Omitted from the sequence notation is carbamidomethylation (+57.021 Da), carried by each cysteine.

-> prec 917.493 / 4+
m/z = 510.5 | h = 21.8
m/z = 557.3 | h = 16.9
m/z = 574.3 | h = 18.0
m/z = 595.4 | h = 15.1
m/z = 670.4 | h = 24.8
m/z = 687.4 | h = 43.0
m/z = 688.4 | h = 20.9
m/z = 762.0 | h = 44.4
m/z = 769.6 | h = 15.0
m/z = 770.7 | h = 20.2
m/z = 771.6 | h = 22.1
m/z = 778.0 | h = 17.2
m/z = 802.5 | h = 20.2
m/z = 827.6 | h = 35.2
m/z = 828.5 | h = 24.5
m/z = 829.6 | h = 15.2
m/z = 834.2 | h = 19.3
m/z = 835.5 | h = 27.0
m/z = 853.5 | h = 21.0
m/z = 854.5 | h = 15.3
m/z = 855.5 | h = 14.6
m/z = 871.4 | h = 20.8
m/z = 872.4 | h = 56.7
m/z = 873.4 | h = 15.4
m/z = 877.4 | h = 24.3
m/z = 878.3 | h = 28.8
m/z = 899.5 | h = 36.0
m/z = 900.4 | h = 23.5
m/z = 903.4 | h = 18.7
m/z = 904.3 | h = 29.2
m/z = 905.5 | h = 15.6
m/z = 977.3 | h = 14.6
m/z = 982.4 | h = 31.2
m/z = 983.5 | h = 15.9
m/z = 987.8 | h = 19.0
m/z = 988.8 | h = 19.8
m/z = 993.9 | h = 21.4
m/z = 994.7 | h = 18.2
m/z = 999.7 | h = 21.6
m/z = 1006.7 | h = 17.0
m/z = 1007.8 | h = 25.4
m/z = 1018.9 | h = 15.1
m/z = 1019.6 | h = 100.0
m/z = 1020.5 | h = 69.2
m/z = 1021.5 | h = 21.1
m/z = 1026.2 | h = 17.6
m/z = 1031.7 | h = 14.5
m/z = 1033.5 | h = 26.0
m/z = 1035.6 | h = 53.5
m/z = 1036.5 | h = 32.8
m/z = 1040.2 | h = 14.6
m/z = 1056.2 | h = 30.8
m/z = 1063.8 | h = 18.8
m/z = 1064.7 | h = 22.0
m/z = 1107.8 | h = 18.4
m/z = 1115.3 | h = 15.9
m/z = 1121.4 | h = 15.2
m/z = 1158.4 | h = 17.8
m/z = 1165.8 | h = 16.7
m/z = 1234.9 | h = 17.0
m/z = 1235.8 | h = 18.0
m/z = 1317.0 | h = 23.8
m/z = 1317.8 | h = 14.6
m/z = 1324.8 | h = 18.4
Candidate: QFNIALPAQTLETLIPH(+15.99)VQVTSTEPDLVSFLTK (confidence 0.10) or QFNIALPAQTLETLIP(+15.99)HVQVTSTEPDLVSFLTK (confidence 0.10) or QFNIALPAQTLETLILHVQVTSTEPDLVSFLTK (confidence 0.10) or QFNIALP(+15.99)AQTLETLIPHVQVTSTEPDLVSFLTK (confidence 0.05)
Interpreted peaks, assuming the first:
510.5	y9 2+
557.3	b5-NH3
574.3	b5
595.4	y5
670.4	b6-NH3
687.4	b6
688.4	b6 isotope
827.6	b15 2+ or a8
1007.8	y18 2+
1019.6	y9
1020.5	y9 isotope
1235.8	y22 2+
1324.8	b24 2+

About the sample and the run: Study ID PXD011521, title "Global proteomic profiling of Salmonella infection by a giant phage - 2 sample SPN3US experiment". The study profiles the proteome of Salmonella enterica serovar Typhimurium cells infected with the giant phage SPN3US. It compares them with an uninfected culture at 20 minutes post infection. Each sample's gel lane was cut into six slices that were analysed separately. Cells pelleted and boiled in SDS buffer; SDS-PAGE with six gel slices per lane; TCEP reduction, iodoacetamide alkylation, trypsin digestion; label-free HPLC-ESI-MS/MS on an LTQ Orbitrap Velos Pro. Digestion protease: trypsin. The peptides were measured on LTQ Orbitrap Velos. MS2 resolution: low (0.5 m/z tolerance).